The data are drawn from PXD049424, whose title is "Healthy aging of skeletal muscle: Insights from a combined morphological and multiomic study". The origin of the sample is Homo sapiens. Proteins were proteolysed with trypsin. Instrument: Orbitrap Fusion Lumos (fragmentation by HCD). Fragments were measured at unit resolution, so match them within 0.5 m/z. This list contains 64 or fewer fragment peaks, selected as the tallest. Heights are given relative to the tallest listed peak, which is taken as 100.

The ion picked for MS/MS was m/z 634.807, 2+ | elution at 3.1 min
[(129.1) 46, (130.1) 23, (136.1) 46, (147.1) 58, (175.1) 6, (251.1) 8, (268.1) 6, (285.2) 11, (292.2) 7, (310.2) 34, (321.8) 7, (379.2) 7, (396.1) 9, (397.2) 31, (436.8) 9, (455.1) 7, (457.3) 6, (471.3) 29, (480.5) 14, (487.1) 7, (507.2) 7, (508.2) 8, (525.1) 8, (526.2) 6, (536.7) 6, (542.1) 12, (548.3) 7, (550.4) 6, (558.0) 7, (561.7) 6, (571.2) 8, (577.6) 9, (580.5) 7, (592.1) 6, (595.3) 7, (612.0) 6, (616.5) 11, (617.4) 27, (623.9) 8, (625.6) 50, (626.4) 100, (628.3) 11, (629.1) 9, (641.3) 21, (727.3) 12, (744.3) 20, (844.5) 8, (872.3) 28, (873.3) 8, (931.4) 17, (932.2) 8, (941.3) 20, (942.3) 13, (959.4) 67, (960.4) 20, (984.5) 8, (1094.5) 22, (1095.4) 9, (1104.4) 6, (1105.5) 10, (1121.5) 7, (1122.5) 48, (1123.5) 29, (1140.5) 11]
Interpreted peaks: y(1)+ +K (147.1), y(2)+ +Y (310.2), y(3)+ +S (397.2), y(5)+ +CQ (628.3), y(6)+ +V (727.3), y(8)+ +QE (984.5), y(9)+ +R (1140.5), b(2)+ +QR (285.2), b(4)+ +QE (542.1), b(5)+ +V (641.3), b(6)+ +C (744.3), b(7)+ +Q (872.3), b(7)++ (436.8), b(8)+ +S (959.4), b(9)+ +Y (1122.5), y(1)-H2O+ (129.1), y(2)-H2O+ (292.2), y(3)-H2O+ (379.2), y(4)-H2O+ (507.2), y(4)-NH3+ (508.2), b(2)-NH3+ (268.1), b(3)-NH3+ (396.1), b(8)-H2O+ (941.3), b(9)-H2O+ (1104.4), b(9)-NH3+ (1105.5), a(8)+ (931.4), a(9)+ (1094.5), y(4)+ or b(4)-NH3+ (525.1), parent-H2O++ (625.6), immonium Y (136.1), b(7)+ isotope (873.3), b(8)-H2O+ isotope (942.3), b(8)+ isotope (960.4)
Suggested sequence: QRQEVCQSYK, probable, 95%
Modified residues: none | Molecular formula: C52H85N17O18S | Explained intensity: 63% | Source protein: Annexin A6 (ANXA6, P08133) | Protein's organism: Homo sapiens | Observed mass: 1267.599 Da